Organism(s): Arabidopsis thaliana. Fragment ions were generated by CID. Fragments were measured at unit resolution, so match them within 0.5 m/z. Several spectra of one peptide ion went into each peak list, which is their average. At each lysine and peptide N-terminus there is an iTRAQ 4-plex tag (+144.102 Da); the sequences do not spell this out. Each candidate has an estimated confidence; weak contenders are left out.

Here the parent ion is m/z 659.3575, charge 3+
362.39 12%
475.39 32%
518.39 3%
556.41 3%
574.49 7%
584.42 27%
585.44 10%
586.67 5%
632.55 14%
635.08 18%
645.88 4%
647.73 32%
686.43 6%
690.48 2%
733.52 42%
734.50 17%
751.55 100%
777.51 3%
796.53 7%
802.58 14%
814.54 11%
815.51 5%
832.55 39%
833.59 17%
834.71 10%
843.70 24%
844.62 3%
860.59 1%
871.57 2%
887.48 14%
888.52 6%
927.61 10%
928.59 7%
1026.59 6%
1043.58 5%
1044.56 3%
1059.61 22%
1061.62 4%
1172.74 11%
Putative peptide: YYSETVSSLNNVLAK [near certain, 99%]
Molecular formula: C83[13C]6H142N20[15N]2O28 | Organism: Arabidopsis thaliana | Stretches of unproven order: Y1-V6
Peak identities: y_2 (362.39) | y_3 (475.39) | y_4 (574.49) | y_6 (802.58) | b_6 (887.48) | b_8 (1061.62) | b_12 2+ (751.55) | b_14 2+ (843.70) | y_4-H2O (556.41) | b_8-H2O (1043.58) | b_6 isotope (888.52) | b_8-H2O isotope (1044.56)